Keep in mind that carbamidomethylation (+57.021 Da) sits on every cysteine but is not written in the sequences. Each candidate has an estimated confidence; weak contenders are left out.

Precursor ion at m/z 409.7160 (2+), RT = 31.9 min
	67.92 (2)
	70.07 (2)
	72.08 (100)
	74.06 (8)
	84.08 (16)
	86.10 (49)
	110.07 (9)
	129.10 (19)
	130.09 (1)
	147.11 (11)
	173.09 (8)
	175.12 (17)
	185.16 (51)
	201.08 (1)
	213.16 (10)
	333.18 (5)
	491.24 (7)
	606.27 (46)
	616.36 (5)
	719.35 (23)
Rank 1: VLDSAGEK [very high, 99%]
Chemical formula: C34H59N9O14 | Monoisotopic mass: 817.4181 Da | Precursor error: -0.9 ppm | Backbone bonds with an ion: 5 of 7 | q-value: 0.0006
Explained peaks: y1 = 147.11; y3 = 333.18; y5 = 491.24; y6 = 606.27; y7 = 719.35; b2 = 213.16; y1-H2O = 129.10; y1-NH3 = 130.09; a2 = 185.16; imm(V) = 72.08; imm(K-NH3) = 84.08; imm(L/I) = 86.10

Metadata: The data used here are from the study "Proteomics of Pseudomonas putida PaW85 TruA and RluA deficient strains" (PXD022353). Material from Pseudomonas putida KT2440 was analysed. Digestion: trypsin. Instrument of acquisition: LTQ Orbitrap XL.